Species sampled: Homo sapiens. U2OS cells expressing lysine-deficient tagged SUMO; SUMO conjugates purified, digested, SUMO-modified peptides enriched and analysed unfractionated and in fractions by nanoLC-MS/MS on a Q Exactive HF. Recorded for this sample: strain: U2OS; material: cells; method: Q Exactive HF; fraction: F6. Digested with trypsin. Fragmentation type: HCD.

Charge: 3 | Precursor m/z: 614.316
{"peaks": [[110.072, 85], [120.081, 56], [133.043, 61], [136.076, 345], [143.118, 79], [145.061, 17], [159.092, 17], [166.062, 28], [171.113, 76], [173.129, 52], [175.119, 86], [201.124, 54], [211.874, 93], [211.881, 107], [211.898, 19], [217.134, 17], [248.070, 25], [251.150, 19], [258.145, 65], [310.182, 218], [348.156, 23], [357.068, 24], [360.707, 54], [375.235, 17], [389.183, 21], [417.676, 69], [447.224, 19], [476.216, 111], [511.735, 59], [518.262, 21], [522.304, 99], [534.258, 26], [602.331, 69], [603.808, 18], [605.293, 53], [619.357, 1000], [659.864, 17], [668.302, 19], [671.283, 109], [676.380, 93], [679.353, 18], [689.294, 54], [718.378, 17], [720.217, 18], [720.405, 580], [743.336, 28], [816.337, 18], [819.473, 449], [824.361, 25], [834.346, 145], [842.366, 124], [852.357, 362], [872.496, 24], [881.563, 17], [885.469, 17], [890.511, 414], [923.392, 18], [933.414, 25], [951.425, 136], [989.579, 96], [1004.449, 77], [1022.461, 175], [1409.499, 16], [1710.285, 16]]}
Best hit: SGLC[Carbamidomethyl]SPSYVAVTPFSLR, 0.99
Molecular formula: C82H129N21O25S
Observed mass: 1839.926 Da
Order not shown by the fragments: S1-G2, C4-S7, S15-L16
Interpreted peaks: imm F (120.081) | imm C(cam) (133.043) | imm Y (136.076) | internal GL-CO (143.118) | b2 (145.061) | internal GL (171.113) | internal VT-CO (173.129) | y1 (175.119) | internal VT (201.124) | internal C[Carbamidomethyl]S (248.070) | b3 (258.145) | y5 2+ (310.182) | internal PSY (348.156) | y6 2+ (360.707) | y3 (375.235) | internal PSYV (447.224) | internal PSYVA (518.262) | y4 (522.304) | y5-NH3 (602.331) | y5 (619.357) | y12-H2O 2+ (659.864) | b7-H2O (671.283) | b7 (689.294) | y6 (720.405) | y7 (819.473) | a8 (824.361) | b8-H2O (834.346) | b8 (852.357) | y8-H2O (872.496) | y8 (890.511) | b9-H2O (933.414) | b9 (951.425) | y9 (989.579) | b10-H2O (1004.449) | b10 (1022.461)